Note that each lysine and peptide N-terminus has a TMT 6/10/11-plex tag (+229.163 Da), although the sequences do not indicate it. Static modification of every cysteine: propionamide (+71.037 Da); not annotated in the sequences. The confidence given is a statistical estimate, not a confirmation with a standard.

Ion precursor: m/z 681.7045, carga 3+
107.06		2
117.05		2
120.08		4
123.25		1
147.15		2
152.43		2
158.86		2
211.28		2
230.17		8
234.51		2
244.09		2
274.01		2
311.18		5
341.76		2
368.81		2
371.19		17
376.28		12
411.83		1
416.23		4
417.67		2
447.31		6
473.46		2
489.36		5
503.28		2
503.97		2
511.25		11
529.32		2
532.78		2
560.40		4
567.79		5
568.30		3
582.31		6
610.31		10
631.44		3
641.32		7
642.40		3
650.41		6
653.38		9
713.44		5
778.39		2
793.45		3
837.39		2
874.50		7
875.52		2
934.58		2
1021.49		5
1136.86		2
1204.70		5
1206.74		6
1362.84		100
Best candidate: TSM(ox)NVNEIFMAIAK
Probability correct: 90%
Other possibilities: none in contention
Calculated mass: 2042.0946 Da | Error: -1.4 ppm | Intensity explained: 15% | Protein match: Ras-related protein Rab-5A (Rab5a, Q9CQD1) | Protein's organism: Mus musculus | Neutral mass: 2042.092 Da
Peak identities: Imm-F = 120.08; cleaved tag = 230.17; y1 = 376.28; y2 = 447.31; y3 = 560.40; y4 = 631.44; b5 = 778.39; b7 = 1021.49

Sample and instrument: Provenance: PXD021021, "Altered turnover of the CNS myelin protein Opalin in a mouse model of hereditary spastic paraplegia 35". Organism(s): Mus musculus. Sample conditions: material: brain myelin; mixed conditions: wild type and FA2H knockout at 6, 13 and 17 months. The protease here was trypsin. Source instrument: LTQ Orbitrap Velos. Where isotope peaks gave a fragment's charge, it was converted to its singly charged m/z.